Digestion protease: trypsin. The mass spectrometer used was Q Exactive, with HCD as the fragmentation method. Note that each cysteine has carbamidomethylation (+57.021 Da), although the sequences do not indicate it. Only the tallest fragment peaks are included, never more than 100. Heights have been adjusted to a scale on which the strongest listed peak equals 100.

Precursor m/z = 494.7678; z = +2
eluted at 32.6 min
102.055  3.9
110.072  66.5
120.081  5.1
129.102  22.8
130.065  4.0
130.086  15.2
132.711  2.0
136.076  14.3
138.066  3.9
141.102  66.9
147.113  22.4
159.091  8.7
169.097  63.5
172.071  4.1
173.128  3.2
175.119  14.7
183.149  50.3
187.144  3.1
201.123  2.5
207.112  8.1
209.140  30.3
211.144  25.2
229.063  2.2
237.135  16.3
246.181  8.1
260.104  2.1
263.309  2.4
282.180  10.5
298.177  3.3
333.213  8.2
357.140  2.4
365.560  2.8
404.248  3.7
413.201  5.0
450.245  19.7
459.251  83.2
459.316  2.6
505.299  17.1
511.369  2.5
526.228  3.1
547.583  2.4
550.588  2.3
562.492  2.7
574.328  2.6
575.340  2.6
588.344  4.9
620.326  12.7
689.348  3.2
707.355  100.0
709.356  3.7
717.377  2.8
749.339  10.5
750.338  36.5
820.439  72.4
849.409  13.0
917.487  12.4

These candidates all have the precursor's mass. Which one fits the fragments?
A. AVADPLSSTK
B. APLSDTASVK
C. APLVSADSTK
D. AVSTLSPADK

Selected: B, APLSDTASVK.

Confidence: high
Ions assigned: y1 at 147.113, y2 at 246.181, y3 at 333.213, y4 at 404.248, y5 at 505.299, y6 at 620.326, y7 at 707.355, y8 at 820.439, y9 at 917.487, y9²⁺ at 459.251, b2 at 169.097, b3 at 282.180, y1-H2O at 129.102, y1-NH3 at 130.086, y7-H2O at 689.348, y9-H2O²⁺ at 450.245, a2 at 141.102, int. LS-CO at 173.128, int. PL-CO at 183.149, int. LS at 201.123, int. PL at 211.144, int. PLS at 298.177, int. PLSD at 413.201